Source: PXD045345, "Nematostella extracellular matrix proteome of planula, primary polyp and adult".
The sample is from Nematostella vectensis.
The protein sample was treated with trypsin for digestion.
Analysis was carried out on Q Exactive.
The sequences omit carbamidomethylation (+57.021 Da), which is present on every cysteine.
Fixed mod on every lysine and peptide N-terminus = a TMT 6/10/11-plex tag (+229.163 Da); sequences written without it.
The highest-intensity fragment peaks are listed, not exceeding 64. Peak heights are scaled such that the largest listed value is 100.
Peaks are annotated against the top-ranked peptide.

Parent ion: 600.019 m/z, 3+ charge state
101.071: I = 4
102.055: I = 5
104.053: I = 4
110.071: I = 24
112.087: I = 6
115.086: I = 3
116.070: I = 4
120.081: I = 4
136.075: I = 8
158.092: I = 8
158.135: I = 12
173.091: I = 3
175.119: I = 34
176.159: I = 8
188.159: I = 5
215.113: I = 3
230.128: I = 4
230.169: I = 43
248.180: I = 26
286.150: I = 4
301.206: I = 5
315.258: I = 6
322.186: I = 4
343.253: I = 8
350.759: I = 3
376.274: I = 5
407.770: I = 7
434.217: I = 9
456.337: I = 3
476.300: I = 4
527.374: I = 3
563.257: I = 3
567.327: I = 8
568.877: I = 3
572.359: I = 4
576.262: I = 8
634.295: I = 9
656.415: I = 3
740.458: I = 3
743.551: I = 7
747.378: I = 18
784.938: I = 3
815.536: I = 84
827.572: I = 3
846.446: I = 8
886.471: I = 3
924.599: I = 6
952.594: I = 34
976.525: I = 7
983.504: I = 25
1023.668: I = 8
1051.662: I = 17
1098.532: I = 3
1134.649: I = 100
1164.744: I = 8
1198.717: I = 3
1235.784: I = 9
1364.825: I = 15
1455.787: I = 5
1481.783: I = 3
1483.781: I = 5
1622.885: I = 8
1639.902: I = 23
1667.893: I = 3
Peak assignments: y1 = 175.119, y3 = 434.217, y4 = 563.257, y5 = 634.295, y6 = 747.378, y7 = 846.446, y8 = 983.504, y9 = 1098.532, y10 = 1455.787, b1 = 343.253, b2 2+ = 350.759, b3 = 815.536, b4 = 952.594, b5 = 1051.662, b6 = 1164.744, b7 = 1235.784, b8 = 1364.825, y1-NH3 = 158.092, y2-NH3 = 286.150, a1 = 315.258, a4 = 924.599, a5 = 1023.668, Imm-Q = 101.071, Imm-E = 102.055, Imm-M = 104.053, Imm-H = 110.071, Imm-R-NH3 = 112.087, intact tag = 230.169
Top hit: IKDHVLAEMQR - very high, 99%
Elemental formula: C73[13C]8H138N20[15N]2O21S
Bonds covered: 9 of 10
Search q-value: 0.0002
Protein match: Coiled-coil domain-containing protein 22 homolog (v1g180167, A7RNG8)
Protein's organism: Nematostella vectensis
Neutral mass: 1797.035 Da